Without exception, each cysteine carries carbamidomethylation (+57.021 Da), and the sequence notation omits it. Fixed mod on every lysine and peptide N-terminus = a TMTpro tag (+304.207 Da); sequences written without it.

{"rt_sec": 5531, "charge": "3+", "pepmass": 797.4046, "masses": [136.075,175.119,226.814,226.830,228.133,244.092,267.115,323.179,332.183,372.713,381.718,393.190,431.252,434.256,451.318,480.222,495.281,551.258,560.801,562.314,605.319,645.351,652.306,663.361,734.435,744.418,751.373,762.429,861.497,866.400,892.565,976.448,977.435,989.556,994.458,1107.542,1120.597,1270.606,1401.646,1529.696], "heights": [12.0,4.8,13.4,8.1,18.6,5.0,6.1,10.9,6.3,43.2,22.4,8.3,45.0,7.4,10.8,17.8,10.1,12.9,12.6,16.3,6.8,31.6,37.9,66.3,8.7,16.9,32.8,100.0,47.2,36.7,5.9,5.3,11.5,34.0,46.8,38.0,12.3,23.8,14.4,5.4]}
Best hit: EGATVVQMYLQDVTASMSR
Chance of being right: 0.99
Alternative assignments: none in contention
Theoretical neutral mass: 2389.1942 Da
Matched intensity: 77%
Bonds covered: 16 of 18
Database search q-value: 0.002
Order not fixed by the main ion series: G2-A3, M17-S18
Labelled peaks:
762.429 → b5
663.361 → b4
861.497 → b6
994.458 → y9
1107.542 → y10
652.306 → y6
866.400 → y8
989.556 → b7
751.373 → y7
645.351 → b4-18
1270.606 → y11
228.133 → internal VQ
480.222 → y4
744.418 → b5-18
562.314 → b3
1401.646 → y12
551.258 → y5
1120.597 → b8
136.075 → imm. Y
977.435 → y9-17
734.435 → a5
393.190 → y3
434.256 → b1
1529.696 → y13
976.448 → y9-18
244.092 → internal QD
175.119 → y1

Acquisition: Cleaved with trypsin. The mass spectrometer was Orbitrap Fusion Lumos.